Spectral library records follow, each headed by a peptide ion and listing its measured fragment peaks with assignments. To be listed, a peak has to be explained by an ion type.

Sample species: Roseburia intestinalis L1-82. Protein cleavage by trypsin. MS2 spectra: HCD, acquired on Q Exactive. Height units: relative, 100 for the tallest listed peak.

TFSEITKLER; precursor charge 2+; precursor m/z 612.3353
86.097 11 L/I immonium
102.055 3 E immonium
112.087 2 R-NH3 immonium
120.081 17 F immonium
175.119 15 y1
189.087 2 internal-SE-CO
199.071 1 internal-SE-H2O
207.113 1 internal-FS-CO
215.139 2 internal-IT
217.082 9 internal-SE
217.097 1 internal-FS-H2O
221.128 100 a2
230.150 3 internal-TK
235.107 2 internal-FS
249.123 23 b2
304.161 3 y2
318.144 6 b3-H2O
330.166 2 internal-SEI
336.155 5 b3
380.239 3 y6^2
417.245 6 y3
431.212 1 internal-SEIT
435.755 2 y7-H2O^2
444.762 2 y7^2
447.187 4 b4-H2O
465.198 4 b4
479.271 3 y8-H2O^2
488.277 17 y8^2
545.340 8 y4
552.807 1 y9-H2O^2
561.811 8 y9^2
603.330 4 precursor-H2O^2
646.387 25 y5
759.471 17 y6
888.514 9 y7
957.537 3 y8-H2O
958.522 3 y8-NH3
975.546 47 y8
1122.612 1 y9
Reliability: 99%

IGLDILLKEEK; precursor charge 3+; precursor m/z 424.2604
88.040 2 D immonium
102.055 5 E immonium
129.102 48 y1-H2O
130.086 16 y1-NH3
143.118 100 a2
147.113 22 y1
171.113 43 b2
199.180 12 internal-IL-CO
201.123 32 internal-LD-CO
227.176 6 internal-IL
229.118 17 internal-LD
242.186 9 internal-LK
258.145 17 y2-H2O
276.155 17 y2
286.139 59 internal-GLD
340.260 2 internal-ILL
342.202 16 internal-LDI
371.229 12 y6-H2O^2
387.187 14 y3-H2O
399.224 12 b4
405.196 10 y3
436.776 7 y7^2
455.288 2 internal-LDIL
484.312 10 a5
494.290 12 y8^2
500.270 2 internal-LKEE
512.308 4 b5
515.284 2 y4-H2O
533.293 17 y4
550.833 2 y9^2
579.342 20 y10^2
625.392 2 b6
628.367 4 y5-H2O
646.377 35 y5
759.460 35 y6
872.543 13 y7
987.571 22 y8
Reliability: 99%

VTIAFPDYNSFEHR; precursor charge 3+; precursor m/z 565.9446
120.081 100 F immonium
136.076 23 Y immonium
157.133 10 internal-IA-CO
173.128 36 a2
175.119 22 y1
183.113 15 b2-H2O
185.092 8 internal-PD-CO
185.128 18 internal-IA
187.144 28 internal-TI-CO
191.118 38 internal-AF-CO
197.128 5 internal-TI-H2O
201.123 33 b2
213.087 29 internal-PD
215.139 26 internal-TI
219.113 21 internal-AF
286.176 15 internal-TIA
296.197 15 b3-H2O
312.178 25 y2
360.155 5 internal-FPD
376.151 6 internal-PDY
441.219 7 y3
476.717 6 y7^2
534.231 5 y8^2
573.753 6 y9-H2O^2
574.245 12 y9-NH3^2
582.757 73 y9^2
588.289 9 y4
656.290 13 y10^2
656.793 14 y10^2 13C
675.319 18 y5
789.363 19 y6
935.394 4 y7-NH3
952.426 26 y7
1067.454 22 y8
1147.485 5 y9-NH3
1164.506 47 y9
Reliability: 99%

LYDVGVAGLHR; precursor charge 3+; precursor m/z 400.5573
86.097 100 L/I immonium
88.040 2 D immonium
101.071 2 internal-AG-CO
110.071 8 H immonium
129.066 2 internal-AG
129.102 23 internal-VG-CO
136.076 86 Y immonium
143.118 3 internal-VA-CO
156.592 2 y2^2
157.097 8 internal-VG
158.092 3 y1-NH3
171.113 2 internal-VA
175.119 20 y1
187.107 44 internal-DV-CO
215.102 14 internal-DV
228.134 5 internal-GVA
241.645 3 y4^2
249.159 30 a2
251.102 6 internal-YD-CO
256.165 2 internal-VGV
272.124 15 internal-DVG
277.152 2 b2
277.164 5 y5^2
279.097 14 internal-YD
295.151 3 y2-NH3
312.177 7 y2
327.200 2 internal-VGVA
341.218 3 internal-VAGL
355.209 5 y7^2
371.192 2 internal-DVGV
392.181 4 b3
404.743 3 y8^2
425.261 2 y3
435.186 3 internal-YDVG
482.283 20 y4
536.294 3 y5-NH3
553.320 40 y5
652.388 5 y6
709.409 36 y7
808.478 5 y8
923.505 3 y9
Reliability: 99%

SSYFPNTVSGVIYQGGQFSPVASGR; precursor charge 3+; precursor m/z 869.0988
186.087 12 internal-QG
197.128 7 internal-PV
201.123 7 internal-TV
212.103 18 internal-PN
232.140 16 y2
243.109 14 internal-QGG
244.129 16 internal-VSG
249.160 9 internal-IY-CO
268.165 7 internal-PVA
277.154 7 internal-IY
292.129 26 internal-YQ
293.669 13 y6^2
295.140 26 internal-PNT-H2O
313.150 28 internal-PNT
319.172 30 y3
320.124 68 b3-H2O
338.134 34 b3
349.150 6 internal-YQG
355.198 5 internal-SPVA
357.213 8 internal-SGVI
390.209 34 y4
412.219 12 internal-PNTV
457.208 11 a4
485.204 9 b4
489.279 7 y5
499.251 8 internal-PNTVS
569.305 5 y6-NH3
586.331 78 y6
586.794 10 y12-H2O^2
673.363 77 y7
802.413 6 y8-H2O
820.431 61 y8
878.402 5 b8-H2O
896.411 6 b8
948.490 14 y9
1005.513 23 y10
1040.470 6 b10
1045.500 7 y11-NH3
1062.532 100 y11
1121.525 5 b11-H2O
1139.535 8 b11
1173.564 13 y12-NH3
1190.593 28 y12
1353.656 32 y13
1466.738 14 y14
1709.862 9 y17
Reliability: 99%